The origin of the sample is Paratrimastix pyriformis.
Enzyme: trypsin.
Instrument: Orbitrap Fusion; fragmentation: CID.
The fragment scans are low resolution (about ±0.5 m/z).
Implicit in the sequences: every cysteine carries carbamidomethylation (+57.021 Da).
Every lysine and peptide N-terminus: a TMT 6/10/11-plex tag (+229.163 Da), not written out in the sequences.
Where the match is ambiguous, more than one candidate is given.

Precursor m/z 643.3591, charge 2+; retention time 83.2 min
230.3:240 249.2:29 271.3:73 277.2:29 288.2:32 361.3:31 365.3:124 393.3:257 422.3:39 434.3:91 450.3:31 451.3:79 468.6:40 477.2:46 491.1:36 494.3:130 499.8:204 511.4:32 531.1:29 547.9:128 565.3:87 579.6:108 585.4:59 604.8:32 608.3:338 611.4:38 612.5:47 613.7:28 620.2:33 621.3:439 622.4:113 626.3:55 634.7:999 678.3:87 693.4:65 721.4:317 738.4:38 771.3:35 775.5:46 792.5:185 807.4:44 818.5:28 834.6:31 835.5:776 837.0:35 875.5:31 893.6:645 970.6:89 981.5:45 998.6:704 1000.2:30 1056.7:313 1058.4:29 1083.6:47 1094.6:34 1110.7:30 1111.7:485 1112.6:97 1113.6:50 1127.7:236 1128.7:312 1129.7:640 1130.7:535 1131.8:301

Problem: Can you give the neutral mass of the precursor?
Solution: From (m/z − 1.00728) × 2 we get 1284.704 Da.

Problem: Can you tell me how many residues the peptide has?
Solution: Residues: 8.

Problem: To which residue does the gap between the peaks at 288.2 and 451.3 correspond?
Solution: Gap: 163.1 | Match: tyrosine (Y) | Residue mass: 163.1

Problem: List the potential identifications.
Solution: {"YTNLNYLR": "99%"}

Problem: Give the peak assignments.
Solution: y2-NH3 271.3, y2 288.2, a1 365.3, b1 393.3, y3-NH3 434.3, y3 451.3, b2 494.3, y4 565.3, b3 608.3, prec-H2O²⁺ 634.7, y5 678.3, a4 693.4, b4 721.4, y6-NH3 775.5, y6 792.5, b5-NH3 818.5, b5 835.5, y7-H2O 875.5, y7 893.6, a6 970.6, b6-NH3 981.5, b6 998.6, b7-NH3 1094.6, b7 1111.7, b7 13C 1112.6

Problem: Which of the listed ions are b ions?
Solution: b1, b2, b3, b4, b5, b6 and b7.